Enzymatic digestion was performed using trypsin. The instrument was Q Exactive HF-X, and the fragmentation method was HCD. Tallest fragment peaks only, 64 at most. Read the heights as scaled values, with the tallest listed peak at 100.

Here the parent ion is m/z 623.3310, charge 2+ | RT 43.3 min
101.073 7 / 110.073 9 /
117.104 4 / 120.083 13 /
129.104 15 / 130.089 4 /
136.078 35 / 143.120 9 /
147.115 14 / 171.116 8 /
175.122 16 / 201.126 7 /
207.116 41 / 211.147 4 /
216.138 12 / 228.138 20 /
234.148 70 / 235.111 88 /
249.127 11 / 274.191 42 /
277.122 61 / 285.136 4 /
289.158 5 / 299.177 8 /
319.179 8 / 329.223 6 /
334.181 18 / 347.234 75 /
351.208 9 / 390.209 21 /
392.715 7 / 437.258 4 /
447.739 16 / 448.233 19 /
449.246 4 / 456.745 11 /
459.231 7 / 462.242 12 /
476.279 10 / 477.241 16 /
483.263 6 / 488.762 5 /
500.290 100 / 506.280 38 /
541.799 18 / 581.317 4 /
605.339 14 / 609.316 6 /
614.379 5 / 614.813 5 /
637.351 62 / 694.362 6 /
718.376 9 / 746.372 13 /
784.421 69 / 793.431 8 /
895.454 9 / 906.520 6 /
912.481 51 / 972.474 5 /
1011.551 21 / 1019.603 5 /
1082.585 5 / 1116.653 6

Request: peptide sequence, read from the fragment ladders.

Precursor m/z 623.3310 at 2+ works out to 1244.647 Da neutral mass.

The y series is read from the C-terminus and starts from water plus a proton (19.018):
y1 175.122: +156.104 = R
y2 274.191: +99.069 = V
y4 500.290: +226.099 = perhaps E + P (order unknown)
y5 637.351: +137.061 = H
y6 784.421: +147.070 = F
y7 912.481: +128.060 = Q
y8 1011.551: +99.070 = V
y9 1082.585: +71.034 = A
MH+ - last y ion: 163.07 = Y

b ladder as read from the N-terminus, with a proton (1.007) as the base:
b2 235.111: +234.104 = perhaps A + Y, or F + S, or H + P (order unknown)
b3 334.181: +99.070 = V
b4 462.242: +128.061 = Q
b5 609.316: +147.074 = F
b6 746.372: +137.056 = H
b8 972.474: +226.102 = perhaps E + P (order unknown)
Step from the last b ion to MH+ less water: 255.17 = perhaps R + V (order unknown)

These steps get as far as YAVQFH[gap 226.102]VR, leaving the gaps open.

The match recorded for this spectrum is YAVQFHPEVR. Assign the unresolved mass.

Gap 226.102 -> PE (226.095)
Whole peptide: calculated 1244.630 Da, measured 1244.647.

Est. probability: 0.99
Ion assignments:
y1 +R 175.122
y2 +V 274.191
y4 +PE 500.290
y5 +H 637.351
y5^2 319.179
y6 +F 784.421
y6^2 392.715
y7 +Q 912.481
y7^2 456.745
y8 +V 1011.551
y8^2 506.280
y9 +A 1082.585
y9^2 541.799
b2 +YA 235.111
b3 +V 334.181
b4 +Q 462.242
b5 +F 609.316
b6 +H 746.372
b8 +PE 972.474
y4-NH3 483.263
y7-NH3 895.454
y7-H2O^2 447.739
y7-NH3^2 448.233
a2 207.116
a5 581.317
a6 718.376
prec-NH3^2 614.813
internal AV-CO 143.120
internal AV 171.116
internal VQ 228.138
internal FH 285.136
internal AVQ 299.177
Imm-Q 101.073
Imm-H 110.073
Imm-F 120.083
Imm-Y 136.078